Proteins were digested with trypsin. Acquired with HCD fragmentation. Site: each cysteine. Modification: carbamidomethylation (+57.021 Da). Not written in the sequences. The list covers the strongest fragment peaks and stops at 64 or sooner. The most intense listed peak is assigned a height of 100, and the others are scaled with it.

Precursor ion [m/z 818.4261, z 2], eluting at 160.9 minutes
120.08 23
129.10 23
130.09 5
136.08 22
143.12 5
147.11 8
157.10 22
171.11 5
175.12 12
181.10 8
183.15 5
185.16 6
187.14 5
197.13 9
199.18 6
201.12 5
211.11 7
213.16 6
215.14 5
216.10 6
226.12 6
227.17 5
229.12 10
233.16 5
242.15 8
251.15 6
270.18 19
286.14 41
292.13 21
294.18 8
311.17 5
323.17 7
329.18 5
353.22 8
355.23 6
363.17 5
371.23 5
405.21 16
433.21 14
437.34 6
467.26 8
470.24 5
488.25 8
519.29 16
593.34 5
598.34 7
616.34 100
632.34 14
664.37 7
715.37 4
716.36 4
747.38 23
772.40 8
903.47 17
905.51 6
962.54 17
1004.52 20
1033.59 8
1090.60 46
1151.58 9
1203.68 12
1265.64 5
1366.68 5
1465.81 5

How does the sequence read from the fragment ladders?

The precursor at m/z 818.4261, charge 2+, has a neutral mass of 1634.838 Da.

y series read C-terminus first; origin at water plus a proton (19.018):
y1 147.11: +128.09 = K
y2 294.18: +147.07 = F
y4 519.29: +225.11 = a gap that could be P + Q
y5 616.34: +97.05 = P
y6 747.38: +131.04 = M
y? 903.47: +156.09 = a gap that could be R, or G + V
y? 1004.52: +101.05 = T
y? 1151.58: +147.06 = F
y? 1265.64: +114.06 = N
y? 1366.68: +101.04 = T
The last y ion falls 269.16 short of MH+, which corresponds to an unresolved gap

b ions read from the N-terminal end; the starting point is a proton (1.007):
b? 157.10: +156.09 = a gap that could be R, or G + V
b? 270.18: +113.08 = L/I
b? 371.23: +101.05 = T
b? 632.34: +261.11 = a gap that could be F + N

What the steps support is {156.09}LTNFT{156.09}MP{225.11}FK; they leave the rest open. L stands for leucine or isoleucine, which have the same mass.

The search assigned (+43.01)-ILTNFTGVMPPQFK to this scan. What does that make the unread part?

156.09: (+43.01)-I, 156.090 by calculation
156.09: GV, 156.090 by calculation
225.11: PQ, 225.111 by calculation
Total: 1634.849 Da calculated, 1634.838 Da from the precursor.

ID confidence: 0.99
Identified fragments: F immonium (120.08), a1 (129.10), y1-NH3 (130.09), y1 (147.11), b1 (157.10), int(LT-CO) (187.14), int(LT-H2O) (197.13), int(LT) (215.14), int(TN) (216.10), int(PQ) (226.12), b2 (270.18), y2 (294.18), int(LTN-H2O) (311.17), int(PPQ) (323.17), int(LTN) (329.18), b3-H2O (353.22), int(TNF) (363.17), b3 (371.23), y3-NH3 (405.21), b4-H2O (467.26), y4 (519.29), y5 (616.34), b5 (632.34), b6-H2O (715.37), b6-NH3 (716.36), y6 (747.38), b7-H2O (772.40), y8 (903.47), y9 (1004.52), y10 (1151.58), y11 (1265.64), y12 (1366.68)